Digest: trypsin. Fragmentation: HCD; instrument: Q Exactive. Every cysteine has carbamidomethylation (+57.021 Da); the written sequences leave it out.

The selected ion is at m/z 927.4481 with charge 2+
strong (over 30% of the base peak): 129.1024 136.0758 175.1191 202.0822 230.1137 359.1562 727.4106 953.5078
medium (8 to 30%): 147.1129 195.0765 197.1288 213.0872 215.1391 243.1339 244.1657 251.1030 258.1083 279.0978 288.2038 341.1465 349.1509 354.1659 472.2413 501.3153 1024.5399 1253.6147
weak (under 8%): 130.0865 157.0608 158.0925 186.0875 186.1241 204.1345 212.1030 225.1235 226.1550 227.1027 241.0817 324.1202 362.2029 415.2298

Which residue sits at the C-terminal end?
Arginine, written R.

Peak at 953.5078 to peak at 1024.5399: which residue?
Difference 71.0321, in line with alanine (A) (residue mass 71.0371).

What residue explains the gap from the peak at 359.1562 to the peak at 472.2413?
Measured gap 113.0851 versus residue mass 113.0841: a match to leucine or isoleucine (L/I).

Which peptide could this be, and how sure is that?
TQELEDNAPQ[+0.9840]PENVLR
Probability correct: 0.98

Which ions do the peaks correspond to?
158.0925: y1-NH3+
175.1191: y1+
186.0875: NA internal
212.1030: b2-H2O+
213.0872: b2-NH3+
215.1391: EL-CO internal
225.1235: EL-H2O internal
227.1027: PQ[+0.9840] internal
230.1137: b2+
243.1339: EL internal
258.1083: QE internal
288.2038: y2+
341.1465: b3-H2O+
359.1562: b3+
472.2413: b4+
501.3153: y4+
727.4106: y6+
953.5078: y8+
1024.5399: y9+
1253.6147: y11+

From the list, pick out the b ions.
b2, b3 and b4.

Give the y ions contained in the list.
y1, y2, y4, y6, y8, y9 and y11.

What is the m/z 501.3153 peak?
The ion observed at m/z 501.3153 is y4+. It represents the last 4 residues (NVLR), charge 1+.